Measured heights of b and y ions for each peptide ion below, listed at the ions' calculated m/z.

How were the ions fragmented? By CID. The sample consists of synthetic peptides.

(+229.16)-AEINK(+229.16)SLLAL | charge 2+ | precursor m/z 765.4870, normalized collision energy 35
301.21 4 b1
429.31 1 y4
430.25 11 b2
494.32 4 y7++
507.82 10 b5++
516.34 2 y5
543.33 6 b3
550.87 2 y8++
551.34 30 b6++
607.88 89 b7++
657.38 4 b4
664.42 100 b8++
699.94 99 b9++
873.60 4 y6
987.64 9 y7
1014.63 2 b5
1100.72 7 y8
1101.67 5 b6
1214.75 2 b7
1229.77 5 y9

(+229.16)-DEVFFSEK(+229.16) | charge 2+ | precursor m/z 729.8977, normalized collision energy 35
345.20 37 b1
376.28 47 y1
474.24 83 b2
505.32 16 y2
557.80 8 y7++
573.31 78 b3
592.35 58 y3
720.38 100 b4
739.42 49 y4
867.45 42 b5
886.49 98 y5
954.48 14 b6
985.56 60 y6
1083.52 33 b7
1114.60 29 y7

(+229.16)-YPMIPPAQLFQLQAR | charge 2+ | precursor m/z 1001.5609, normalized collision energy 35
393.23 22 b1
487.30 2 y4
490.29 3 b2
586.33 1 y10++
621.33 25 b3
634.86 14 y11++
734.41 40 b4
762.43 3 y6
805.45 3 y14++
875.51 4 y7
1074.61 2 y9
1127.61 1 b8
1171.66 6 y10
1268.71 100 y11
1381.80 6 y12
1387.76 1 b10
1512.84 1 y13
1609.89 36 y14

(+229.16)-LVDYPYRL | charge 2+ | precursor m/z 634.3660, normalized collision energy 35
343.25 5 b1
442.32 4 b2
548.32 3 y4
557.35 100 b3
568.82 10 b7++
711.38 91 y5
720.41 9 b4
826.41 3 y6
925.48 4 y7
980.53 3 b6

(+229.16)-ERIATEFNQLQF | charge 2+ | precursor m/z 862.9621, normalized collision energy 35
294.14 2 y2
359.21 4 b1
465.27 3 b6++
515.31 3 b2
538.80 1 b7++
595.82 12 b8++
628.40 3 b3
659.85 55 b9++
699.44 8 b4
716.39 45 b10++
780.42 100 b11++
796.40 3 y6
800.48 4 b5
929.53 14 b6
1076.59 8 b7
1190.64 9 b8
1318.70 12 b9
1366.71 3 y11
1431.78 20 b10

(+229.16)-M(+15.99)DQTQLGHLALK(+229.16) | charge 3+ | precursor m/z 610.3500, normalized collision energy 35
376.28 29 y1
377.21 10 b1
405.77 14 y5++
434.28 5 y6++
489.36 43 y2
490.83 19 y7++
492.23 10 b2
560.40 100 y3
578.78 76 b8++
635.33 48 b9++
669.41 10 y10++
670.85 48 b10++
673.48 48 y4
721.34 5 b4
727.39 19 b11++
810.54 5 y5
849.40 10 b5
867.56 5 y6
962.48 10 b6
1019.50 14 b7

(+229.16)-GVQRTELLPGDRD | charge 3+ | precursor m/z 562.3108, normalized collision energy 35
231.60 6 y4++
280.13 4 y5++
287.19 1 b1
290.15 21 y2
335.71 8 b4++
386.26 7 b2
450.76 35 b6++
462.19 5 y4
507.30 26 b7++
508.26 20 y9++
514.32 10 b3
563.84 2 b8++
586.31 2 y10++
612.37 4 b9++
640.88 7 b10++
650.34 7 y11++
670.42 7 b4
672.33 11 y6
698.39 100 b11++
699.87 20 y12++
771.47 2 b5
776.44 2 b12++
785.42 11 y7
900.51 4 b6
914.46 2 y8
1013.59 2 b7
1015.51 4 y9
1126.68 2 b8

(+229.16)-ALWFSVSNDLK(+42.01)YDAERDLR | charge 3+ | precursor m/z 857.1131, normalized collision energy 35
288.20 13 y2
301.21 2 b1
344.69 1 y5++
380.21 5 y6++
414.29 3 b2
559.33 2 y4
600.37 5 b3
604.31 2 y9++
660.85 10 y10++
688.37 2 y5
718.36 3 y11++
747.44 8 b4
759.41 4 y6
766.92 16 b11++
775.38 4 y12++
834.47 6 b5
848.45 1 b12++
868.43 2 y14++
874.44 2 y7
905.96 3 b13++
911.95 3 y15++
933.54 4 b6
941.48 2 b14++
985.48 5 y16++
1006.00 3 b15++
1020.57 5 b7
1037.50 2 y8
1078.52 9 y17++
1084.05 4 b16++
1134.61 4 b8
1141.57 100 b17++
1198.11 9 b18++
1207.61 23 y9
1249.64 7 b9
1320.69 2 y10
1362.73 1 b10
1532.83 1 b11
1810.92 3 b13

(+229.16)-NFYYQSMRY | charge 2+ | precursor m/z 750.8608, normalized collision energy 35
344.21 6 b1
469.22 1 y3
491.28 6 b2
556.25 2 y4
654.34 13 b3
660.32 100 b8++
684.31 4 y5
817.41 7 b4
847.38 5 y6
945.47 11 b5
1010.44 9 y7
1032.50 6 b6
1157.51 7 y8
1163.54 3 b7

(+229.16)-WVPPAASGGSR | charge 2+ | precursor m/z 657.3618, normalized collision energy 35
376.19 2 y4
400.21 2 y9++
416.25 39 b1
463.23 1 y5
515.32 58 b2
534.26 1 y6
605.30 2 y7
702.35 5 y8
780.46 2 b5
799.41 100 y9
851.50 4 b6
898.47 26 y10
938.53 2 b7
995.55 1 b8
1052.57 1 b9
1139.60 2 b10

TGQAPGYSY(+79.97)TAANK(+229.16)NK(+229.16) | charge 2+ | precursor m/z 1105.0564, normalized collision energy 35
376.28 3 y1
490.32 3 y2
675.31 2 b7
767.91 4 y9++
847.58 8 y3
849.44 9 y10++
877.95 48 y11++
917.42 15 b15++
926.47 100 y12++
961.62 16 y4
1005.37 3 b9
1026.02 6 y14++
1032.66 9 y5
1054.53 3 y15++
1204.74 6 y7
1362.54 1 b13
1447.77 2 y8
1534.80 4 y9
1697.87 3 y10
1719.79 1 b14
1754.89 3 y11
1833.84 2 b15
1851.94 3 y12

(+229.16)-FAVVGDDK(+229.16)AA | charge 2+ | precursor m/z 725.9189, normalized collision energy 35
374.71 1 y5++
377.24 32 b1
448.28 47 b2
502.28 3 y8++
518.35 100 y3
547.34 60 b3
633.38 65 y4
645.88 32 b8++
646.41 78 b4
681.40 59 b9++
703.43 20 b5
748.40 14 y5
805.43 73 y6
818.46 59 b6
904.49 54 y7
933.49 62 b7
1003.56 28 y8
1074.60 28 y9

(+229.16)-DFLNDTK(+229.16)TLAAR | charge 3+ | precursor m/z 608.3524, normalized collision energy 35
175.12 1 y1
317.19 1 y3
345.20 7 b1
430.28 1 y4
444.80 3 y6++
492.27 7 b2
495.32 98 y7++
531.32 3 y5
552.83 4 y8++
646.87 8 b7++
666.40 6 y10++
697.39 11 b8++
719.39 4 b4
739.93 25 y11++
753.93 12 b9++
789.45 26 b10++
824.97 32 b11++
834.42 100 b5
989.63 1 y7

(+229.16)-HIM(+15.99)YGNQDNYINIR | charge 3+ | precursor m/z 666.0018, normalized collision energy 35
240.66 1 b2++
288.20 8 y2
314.18 24 b3++
367.23 18 b1
395.71 22 b4++
396.72 1 y6++
402.25 45 y3
424.22 24 b5++
480.31 24 b2
481.24 49 b6++
515.33 71 y4
518.26 12 y8++
545.27 83 b7++
575.29 10 y9++
602.78 62 b8++
603.80 12 y10++
627.35 45 b3
678.39 31 y5
685.33 15 y11++
741.34 100 b10++
758.85 5 y12++
790.41 19 b4
792.44 50 y6
797.88 26 b11++
815.39 5 y13++
847.43 24 b5
854.90 20 b12++
907.46 65 y7
911.44 28 b13++
961.48 20 b6
1035.52 17 y8
1089.53 2 b7
1149.56 7 y9
1204.56 3 b8
1206.59 5 y10
1369.65 2 y11